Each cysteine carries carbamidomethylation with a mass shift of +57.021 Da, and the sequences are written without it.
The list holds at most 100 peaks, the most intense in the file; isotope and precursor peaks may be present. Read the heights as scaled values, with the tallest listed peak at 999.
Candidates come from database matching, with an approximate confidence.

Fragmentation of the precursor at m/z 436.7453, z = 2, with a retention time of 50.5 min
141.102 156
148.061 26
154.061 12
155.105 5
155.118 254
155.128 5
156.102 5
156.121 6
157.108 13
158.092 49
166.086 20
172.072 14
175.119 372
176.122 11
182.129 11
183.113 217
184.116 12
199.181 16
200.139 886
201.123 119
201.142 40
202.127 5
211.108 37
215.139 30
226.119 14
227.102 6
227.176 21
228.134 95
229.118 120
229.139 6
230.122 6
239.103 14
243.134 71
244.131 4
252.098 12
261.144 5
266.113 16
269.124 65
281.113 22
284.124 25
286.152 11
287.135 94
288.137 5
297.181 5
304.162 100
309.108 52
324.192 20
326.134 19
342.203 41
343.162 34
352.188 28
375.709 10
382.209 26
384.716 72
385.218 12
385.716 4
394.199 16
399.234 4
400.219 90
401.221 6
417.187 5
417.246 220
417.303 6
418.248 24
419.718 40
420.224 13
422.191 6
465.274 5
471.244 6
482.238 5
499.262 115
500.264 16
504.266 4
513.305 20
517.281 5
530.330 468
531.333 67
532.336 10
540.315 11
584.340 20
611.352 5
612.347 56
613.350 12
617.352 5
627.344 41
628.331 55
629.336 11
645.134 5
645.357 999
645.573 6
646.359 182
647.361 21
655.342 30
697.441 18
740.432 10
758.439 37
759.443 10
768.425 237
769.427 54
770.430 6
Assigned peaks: 175.119 y1, 304.162 y2, 417.246 y3, 530.330 y4, 645.357 y5, 758.439 y6, 228.134 b2, 343.162 b3, 157.108 y1-H2O, 158.092 y1-NH3, 286.152 y2-H2O, 287.135 y2-NH3, 399.234 y3-H2O, 400.219 y3-NH3, 513.305 y4-NH3, 627.344 y5-H2O, 628.331 y5-NH3, 740.432 y6-H2O, 211.108 b2-NH3, 326.134 b3-NH3, 200.139 a2, 199.181 internal IL-CO, 201.123 internal ID-CO, 215.139 internal LE-CO, 227.176 internal IL, 229.118 internal ID, 243.134 internal LE, 342.203 internal IDI, 471.244 internal DILE, 176.122 y1 M+1, 201.142 a2 M+1, 202.127 internal ID-CO M+1, 229.139 b2 M+1, 230.122 internal ID M+1, 288.137 y2-NH3 M+1, 401.221 y3-NH3 M+1, 418.248 y3 M+1, 531.333 y4 M+1, 532.336 y4 M+2, 629.336 y5-NH3 M+1, 646.359 y5 M+1, 647.361 y5 M+2, 759.443 y6 M+1
First choice: NIDILER
Assignment confidence: almost certain
Not ruled out: nothing close
Modified residues: none | Theoretical neutral mass: 871.4763 Da | Precursor mass error: -0.3 ppm | Intensity explained: 71% | Bond coverage: 6 of 6 | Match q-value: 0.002 | Neutral mass: 871.476 Da | Order not shown by the fragments: none

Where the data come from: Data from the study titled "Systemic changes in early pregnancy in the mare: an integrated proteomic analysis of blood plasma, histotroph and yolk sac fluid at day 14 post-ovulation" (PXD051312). The sample derives from Equus caballus. Digestion enzyme: trypsin. Fragmented using HCD.